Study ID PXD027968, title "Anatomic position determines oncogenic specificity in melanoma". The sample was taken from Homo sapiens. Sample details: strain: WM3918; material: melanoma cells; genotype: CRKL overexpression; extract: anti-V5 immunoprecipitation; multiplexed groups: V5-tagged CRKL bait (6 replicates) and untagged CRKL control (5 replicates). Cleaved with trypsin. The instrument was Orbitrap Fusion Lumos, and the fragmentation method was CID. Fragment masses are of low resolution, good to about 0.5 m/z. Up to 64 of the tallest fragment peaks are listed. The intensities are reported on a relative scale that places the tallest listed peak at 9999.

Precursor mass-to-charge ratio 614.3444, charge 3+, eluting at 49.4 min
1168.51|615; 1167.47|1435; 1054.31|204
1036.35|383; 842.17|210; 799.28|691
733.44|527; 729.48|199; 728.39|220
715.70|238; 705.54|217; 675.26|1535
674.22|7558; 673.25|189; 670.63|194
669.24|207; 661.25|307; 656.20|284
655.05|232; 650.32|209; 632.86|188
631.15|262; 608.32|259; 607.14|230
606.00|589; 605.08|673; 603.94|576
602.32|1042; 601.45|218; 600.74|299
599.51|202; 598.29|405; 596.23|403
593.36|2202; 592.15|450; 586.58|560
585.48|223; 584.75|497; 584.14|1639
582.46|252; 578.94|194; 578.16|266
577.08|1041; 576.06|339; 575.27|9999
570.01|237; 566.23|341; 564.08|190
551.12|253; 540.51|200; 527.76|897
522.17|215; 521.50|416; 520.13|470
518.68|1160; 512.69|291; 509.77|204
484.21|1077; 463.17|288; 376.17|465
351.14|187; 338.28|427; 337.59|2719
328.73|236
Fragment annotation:
  337.59 y5++
  376.17 y1
  463.17 y2
  484.21 b9++
  518.68 b10-H2O++
  520.13 y3
  527.76 b10++
  575.27 b11-H2O++
  577.08 y4
  578.16 y4 iso1
  584.14 b11++
  631.15 b5
  661.25 b13++
  674.22 y5
  675.26 y5 iso1
  799.28 b7
  1036.35 b10-H2O
  1054.31 b10
  1167.47 b11
  1168.51 b11 iso1
Call: (tmt)-GEGGTPAPASLPGGSK(tmt)
P(correct): 99%
Modifications: a TMT 6/10/11-plex tag on the N-terminus and a TMT 6/10/11-plex tag on K16; Chemical formula: C74[13C]8H135N19[15N]2O26; Mass error: +0.9 ppm; Source protein: Zinc finger protein 385A (ZNF385A, Q96PM9); Residues: 176-191; Protein's organism: Homo sapiens; Observed mass: 1840.011 Da; Order not shown by the fragments: G1-T5, P6-A7, P8-A9